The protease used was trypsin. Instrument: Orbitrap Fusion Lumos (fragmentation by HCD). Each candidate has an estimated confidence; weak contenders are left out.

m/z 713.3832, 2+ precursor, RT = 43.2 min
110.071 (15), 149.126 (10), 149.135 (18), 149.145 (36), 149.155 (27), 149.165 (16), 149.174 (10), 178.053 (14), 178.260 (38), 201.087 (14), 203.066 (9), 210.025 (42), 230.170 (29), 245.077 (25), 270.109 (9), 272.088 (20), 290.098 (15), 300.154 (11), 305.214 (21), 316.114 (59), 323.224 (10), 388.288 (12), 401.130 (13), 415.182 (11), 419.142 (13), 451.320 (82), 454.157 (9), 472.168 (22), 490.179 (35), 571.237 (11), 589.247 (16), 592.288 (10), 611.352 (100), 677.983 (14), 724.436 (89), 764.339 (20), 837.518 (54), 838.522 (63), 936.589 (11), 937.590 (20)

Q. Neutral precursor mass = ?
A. Applying (m/z − 1.00728) × 2 yields 1424.752 Da.

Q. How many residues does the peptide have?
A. 10 residues.

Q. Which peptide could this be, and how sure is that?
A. SSDEAVILC[+57.0215]K[+304.2071]
Estimated probability: 99%

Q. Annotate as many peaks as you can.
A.
m/z 611.35: y2
m/z 724.44: y3
m/z 451.32: y1
m/z 316.11: internal-DEA
m/z 837.52: y4
m/z 490.18: b5
m/z 245.08: internal-DE
m/z 472.17: b5-H2O
m/z 305.21: whole tag
m/z 272.09: b3-H2O
m/z 589.25: b6
m/z 290.10: b3
m/z 201.09: internal-EA
m/z 419.14: b4
m/z 401.13: b4-H2O
m/z 415.18: internal-DEAV
m/z 571.24: b6-H2O
m/z 300.15: internal-EAV
m/z 936.59: y5
m/z 203.07: internal-SD

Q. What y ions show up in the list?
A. y1, y2, y3, y4 and y5.